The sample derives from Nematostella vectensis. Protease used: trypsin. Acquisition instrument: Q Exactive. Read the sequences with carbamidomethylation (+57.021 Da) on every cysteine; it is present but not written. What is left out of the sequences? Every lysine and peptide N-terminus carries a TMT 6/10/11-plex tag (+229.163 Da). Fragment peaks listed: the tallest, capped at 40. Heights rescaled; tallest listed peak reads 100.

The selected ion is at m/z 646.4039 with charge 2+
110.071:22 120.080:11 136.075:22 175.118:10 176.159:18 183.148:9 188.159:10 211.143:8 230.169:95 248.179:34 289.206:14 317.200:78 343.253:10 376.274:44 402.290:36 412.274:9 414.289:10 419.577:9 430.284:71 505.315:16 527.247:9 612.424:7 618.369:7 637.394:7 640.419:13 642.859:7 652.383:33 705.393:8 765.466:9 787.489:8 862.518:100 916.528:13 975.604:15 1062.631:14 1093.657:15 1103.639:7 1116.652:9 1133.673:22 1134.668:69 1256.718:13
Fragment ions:
mz,ion
120.080,immonium F
183.148,int(LP-28)
211.143,int(LP)
230.169,whole tag
289.206,a1
317.200,b1
376.274,y1
402.290,a2
412.274,b2-18
430.284,b2
505.315,y2
612.424,a4
637.394,precursor-18(2+)
640.419,b4
652.383,y3
765.466,y4
787.489,b5
862.518,y5
916.528,b6
975.604,y6
Candidate sequences:
1) SLPIFEK, probability 99%
Chemical formula: C56[13C]8H104N10[15N]2O15
Bonds covered: 6 of 6
Order taken from the database: none